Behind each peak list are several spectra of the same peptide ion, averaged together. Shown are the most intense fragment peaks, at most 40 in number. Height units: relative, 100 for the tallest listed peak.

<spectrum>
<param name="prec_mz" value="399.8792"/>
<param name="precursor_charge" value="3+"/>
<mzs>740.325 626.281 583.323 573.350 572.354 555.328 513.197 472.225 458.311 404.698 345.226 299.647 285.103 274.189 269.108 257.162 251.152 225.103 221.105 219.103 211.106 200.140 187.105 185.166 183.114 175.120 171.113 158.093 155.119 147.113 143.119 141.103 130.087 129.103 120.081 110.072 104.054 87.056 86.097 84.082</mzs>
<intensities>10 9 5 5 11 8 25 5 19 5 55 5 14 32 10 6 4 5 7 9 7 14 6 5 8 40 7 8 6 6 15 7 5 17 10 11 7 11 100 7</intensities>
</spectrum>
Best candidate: M[Oxidation]HPMLNIAVR - 80%; MHPM[Oxidation]LNIAVR - 15%
These differ only in where the modification sits.
Protein: Nus factor SuhB (suhB, P0ADG4)
Location: 1-10
Interpreted peaks for the first candidate: {"175.120": "y1", "274.189": "y2", "345.226": "y3", "458.311": "y4", "572.354": "y5", "285.103": "b2", "513.197": "b4", "626.281": "b5", "740.325": "b6", "158.093": "y1-NH3", "257.162": "y2-NH3", "555.328": "y5-NH3", "221.105": "b2-CH4SO", "143.119": "int. AV-CO", "171.113": "int. AV", "86.097": "imm(L/I)", "87.056": "imm(N)", "104.054": "imm(M)", "110.072": "imm(H)", "573.350": "y5 M+1"}

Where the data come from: This one is from Escherichia coli. Fragmentation = HCD.